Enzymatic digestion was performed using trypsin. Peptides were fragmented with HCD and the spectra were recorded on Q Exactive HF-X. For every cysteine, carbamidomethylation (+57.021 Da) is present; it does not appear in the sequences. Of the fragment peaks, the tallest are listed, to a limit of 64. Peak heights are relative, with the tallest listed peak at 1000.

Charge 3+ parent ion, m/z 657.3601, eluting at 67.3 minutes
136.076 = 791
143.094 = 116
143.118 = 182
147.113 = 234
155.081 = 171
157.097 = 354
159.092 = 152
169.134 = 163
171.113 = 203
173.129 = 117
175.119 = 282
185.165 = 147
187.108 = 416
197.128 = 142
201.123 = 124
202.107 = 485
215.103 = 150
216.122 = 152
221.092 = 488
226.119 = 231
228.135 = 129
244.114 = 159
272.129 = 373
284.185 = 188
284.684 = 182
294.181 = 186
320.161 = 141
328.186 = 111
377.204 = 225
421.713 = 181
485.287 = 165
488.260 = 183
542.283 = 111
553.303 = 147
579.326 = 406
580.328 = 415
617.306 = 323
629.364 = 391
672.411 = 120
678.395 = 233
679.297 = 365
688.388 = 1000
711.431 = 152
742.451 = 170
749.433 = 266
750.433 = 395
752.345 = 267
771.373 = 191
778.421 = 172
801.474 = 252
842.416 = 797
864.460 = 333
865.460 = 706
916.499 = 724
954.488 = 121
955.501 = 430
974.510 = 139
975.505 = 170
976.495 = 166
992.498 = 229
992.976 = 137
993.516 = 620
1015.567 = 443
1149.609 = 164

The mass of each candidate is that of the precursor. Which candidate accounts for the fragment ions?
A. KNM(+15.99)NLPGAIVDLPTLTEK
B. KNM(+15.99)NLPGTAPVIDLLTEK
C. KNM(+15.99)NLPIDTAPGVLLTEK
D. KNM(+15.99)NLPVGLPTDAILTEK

Candidate A. Compare the matched b and y ions: 12 for A, 5 for B, 4 for C and 5 for D.

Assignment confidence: 0.99
Fragment annotation:
mz,ion
147.113,y1
226.119,b2-NH3
328.186,IVD internal
377.204,y3
421.713,b8++
542.283,PTLTE internal
617.306,b5
688.388,y6
771.373,b7
778.421,b8-CH4SO
801.474,y7
842.416,b8
864.460,y16++
916.499,y8
955.501,b9
1015.567,y9
Likely co-fragmented peptide: YGVQDAVSFAVR, 2+, precursor 656.34. Ions: y1 175.119, b2 221.092, b3 320.161, y5 579.326, y6 678.395, y7 749.433